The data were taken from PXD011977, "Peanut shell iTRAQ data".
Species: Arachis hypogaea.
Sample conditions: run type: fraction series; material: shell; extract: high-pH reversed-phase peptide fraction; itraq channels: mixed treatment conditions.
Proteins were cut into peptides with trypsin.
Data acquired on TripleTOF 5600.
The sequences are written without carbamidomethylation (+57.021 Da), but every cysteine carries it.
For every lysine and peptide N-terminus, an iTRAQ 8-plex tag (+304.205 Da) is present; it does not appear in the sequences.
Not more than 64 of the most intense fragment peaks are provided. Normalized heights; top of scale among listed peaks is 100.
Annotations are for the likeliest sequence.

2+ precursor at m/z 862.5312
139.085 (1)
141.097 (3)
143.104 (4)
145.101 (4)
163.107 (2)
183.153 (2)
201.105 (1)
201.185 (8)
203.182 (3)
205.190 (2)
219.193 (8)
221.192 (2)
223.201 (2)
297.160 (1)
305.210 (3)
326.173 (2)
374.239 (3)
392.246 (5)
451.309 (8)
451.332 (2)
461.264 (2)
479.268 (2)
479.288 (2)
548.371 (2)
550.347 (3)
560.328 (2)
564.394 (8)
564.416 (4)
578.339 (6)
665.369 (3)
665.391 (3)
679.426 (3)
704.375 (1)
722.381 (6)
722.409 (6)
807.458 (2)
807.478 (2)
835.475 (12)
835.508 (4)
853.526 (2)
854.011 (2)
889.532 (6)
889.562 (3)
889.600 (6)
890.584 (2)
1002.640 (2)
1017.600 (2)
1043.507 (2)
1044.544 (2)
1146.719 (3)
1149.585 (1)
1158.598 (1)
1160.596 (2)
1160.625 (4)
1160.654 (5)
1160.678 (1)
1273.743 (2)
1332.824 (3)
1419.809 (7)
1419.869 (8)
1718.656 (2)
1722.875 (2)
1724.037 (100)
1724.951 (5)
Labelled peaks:
y2 +LK: 564.394
y3 +D: 679.426
y5 +PI: 889.562
y6 +L: 1002.640
y8 +SG: 1146.719
y10 +SV: 1332.824
b1 +S: 392.246
b2 +S: 479.268
b3 +V: 578.339
b4 +S: 665.369
b5 +G: 722.409
b6 +L: 835.475
b9 +PID: 1160.654
b10 +L: 1273.743
b2-H2O: 461.264
b3-H2O: 560.328
b5-H2O: 704.375
a3: 550.347
prec-H2O^2+: 853.526
prec-NH3^2+: 854.011
prec: 1724.037
cleaved tag: 305.210
Proposed peptide: SSVSGLPIDLK, almost certain
Modified residues: only the fixed ones; Monoisotopic mass: 1723.0341 Da; Precursor mass error: +8.0 ppm; Explained intensity: 57%; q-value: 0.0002; Neutral mass: 1723.048 Da